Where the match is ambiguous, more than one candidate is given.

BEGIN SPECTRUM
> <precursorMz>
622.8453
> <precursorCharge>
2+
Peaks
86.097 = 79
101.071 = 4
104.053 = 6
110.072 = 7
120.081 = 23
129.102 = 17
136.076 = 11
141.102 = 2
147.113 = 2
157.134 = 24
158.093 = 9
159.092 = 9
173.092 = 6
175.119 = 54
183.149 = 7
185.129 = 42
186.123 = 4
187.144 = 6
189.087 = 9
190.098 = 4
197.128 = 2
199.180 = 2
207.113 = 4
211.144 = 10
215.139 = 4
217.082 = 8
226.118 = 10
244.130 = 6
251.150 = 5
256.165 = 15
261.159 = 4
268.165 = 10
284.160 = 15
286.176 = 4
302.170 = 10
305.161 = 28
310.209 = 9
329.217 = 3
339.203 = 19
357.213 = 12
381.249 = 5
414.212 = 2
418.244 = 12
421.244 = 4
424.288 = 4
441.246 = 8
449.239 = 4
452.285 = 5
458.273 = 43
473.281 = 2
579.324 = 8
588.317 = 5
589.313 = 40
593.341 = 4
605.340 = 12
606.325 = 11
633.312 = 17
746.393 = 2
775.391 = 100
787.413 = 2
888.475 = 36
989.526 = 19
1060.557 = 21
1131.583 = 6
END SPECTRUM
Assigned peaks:
  775.391 y6
  86.097 imm. L/I
  175.119 y1
  458.273 y4
  185.129 b2
  589.313 y5
  888.475 y7
  157.134 a2
  1060.557 y9
  339.203 b4-H2O
  989.526 y8
  284.160 int PSV
  256.165 b3
  357.213 b4
  268.165 int ATL-H2O
  226.118 int AAT-H2O
  159.092 imm. W
  158.093 y1-NH3
  441.246 y4-NH3
  173.092 int AT
  104.053 imm. M
  244.130 int AAT
  187.144 int TL-CO
  452.285 b5-H2O
  286.176 int ATL
  215.139 int TL
  329.217 a4
  197.128 int TL-H2O
  787.413 b7
Top hit: LAATLWMPSVR
Confidence: very high
Mods: none; Theoretical neutral mass: 1243.6747 Da; Mass error: +1.1 ppm; Cleavages seen: 7 of 10; Protein match: Xaa-Pro dipeptidyl-peptidase C-terminal domain-containing protein (NEMVEDRAFT_v1g136834, A7SXL0); Organism: Nematostella vectensis; Observed mass: 1243.676 Da

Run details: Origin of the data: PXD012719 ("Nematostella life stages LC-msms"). Derived from Nematostella vectensis. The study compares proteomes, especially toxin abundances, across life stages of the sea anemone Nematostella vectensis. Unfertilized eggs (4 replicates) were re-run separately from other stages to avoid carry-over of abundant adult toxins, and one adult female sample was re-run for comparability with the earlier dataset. The peptides result from digestion with trypsin. Measured on Q Exactive. Note that fragments of known charge are reported as if singly charged.